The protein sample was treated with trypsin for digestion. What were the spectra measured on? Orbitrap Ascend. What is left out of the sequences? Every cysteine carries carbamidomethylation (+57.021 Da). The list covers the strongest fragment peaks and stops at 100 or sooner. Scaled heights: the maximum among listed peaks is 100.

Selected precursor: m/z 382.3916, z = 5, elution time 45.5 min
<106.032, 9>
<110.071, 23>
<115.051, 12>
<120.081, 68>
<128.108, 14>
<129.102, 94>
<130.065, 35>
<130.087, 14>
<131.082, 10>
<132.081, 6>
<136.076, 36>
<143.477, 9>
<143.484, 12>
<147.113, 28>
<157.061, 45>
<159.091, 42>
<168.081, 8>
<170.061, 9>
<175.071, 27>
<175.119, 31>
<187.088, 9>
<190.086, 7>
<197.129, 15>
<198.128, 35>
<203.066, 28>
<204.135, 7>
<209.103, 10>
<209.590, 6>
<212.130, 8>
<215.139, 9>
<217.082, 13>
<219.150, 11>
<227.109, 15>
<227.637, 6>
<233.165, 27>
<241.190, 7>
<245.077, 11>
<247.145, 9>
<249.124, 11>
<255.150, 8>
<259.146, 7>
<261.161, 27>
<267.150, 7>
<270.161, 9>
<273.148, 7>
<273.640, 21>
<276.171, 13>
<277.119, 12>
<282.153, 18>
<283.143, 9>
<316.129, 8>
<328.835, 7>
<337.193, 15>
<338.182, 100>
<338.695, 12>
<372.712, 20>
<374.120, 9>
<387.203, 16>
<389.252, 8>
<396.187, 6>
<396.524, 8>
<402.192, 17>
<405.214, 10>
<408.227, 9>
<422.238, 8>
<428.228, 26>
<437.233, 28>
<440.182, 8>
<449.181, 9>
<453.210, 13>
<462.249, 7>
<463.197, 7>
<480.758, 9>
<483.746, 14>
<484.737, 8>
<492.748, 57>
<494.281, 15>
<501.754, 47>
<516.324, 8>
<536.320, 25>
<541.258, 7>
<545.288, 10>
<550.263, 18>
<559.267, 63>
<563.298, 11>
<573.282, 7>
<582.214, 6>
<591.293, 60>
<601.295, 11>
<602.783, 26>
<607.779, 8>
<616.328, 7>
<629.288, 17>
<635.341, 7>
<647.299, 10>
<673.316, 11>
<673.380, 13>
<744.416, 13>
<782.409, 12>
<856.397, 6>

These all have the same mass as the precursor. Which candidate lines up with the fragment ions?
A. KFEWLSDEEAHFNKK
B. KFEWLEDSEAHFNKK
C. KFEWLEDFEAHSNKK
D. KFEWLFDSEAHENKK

A, which is KFEWLSDEEAHFNKK. Number of matched b and y ions: 15 for A, 13 for B, 7 for C and 8 for D.

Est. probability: 99%
Matched peaks: 110.071 [imm. H] | 120.081 [imm. F] | 129.102 [y1-H2O] | 130.087 [y1-NH3] | 147.113 [y1] | 159.091 [imm. W] | 259.146 [b2-NH3] | 276.171 [b2] | 337.193 [y5^2] | 372.712 [y6^2] | 374.120 [int(DEE)] | 387.203 [b3-H2O] | 389.252 [y3] | 402.192 [y10^3] | 405.214 [b3] | 428.228 [y7-H2O^2] | 437.233 [y7^2] | 463.197 [int(FEW)] | 492.748 [y8-H2O^2] | 501.754 [y8^2] | 536.320 [y4] | 550.263 [y9-H2O^2] | 559.267 [y9^2] | 563.298 [a4] | 573.282 [b4-H2O] | 591.293 [b4] | 602.783 [y10^2] | 673.380 [y5] | 744.416 [y6]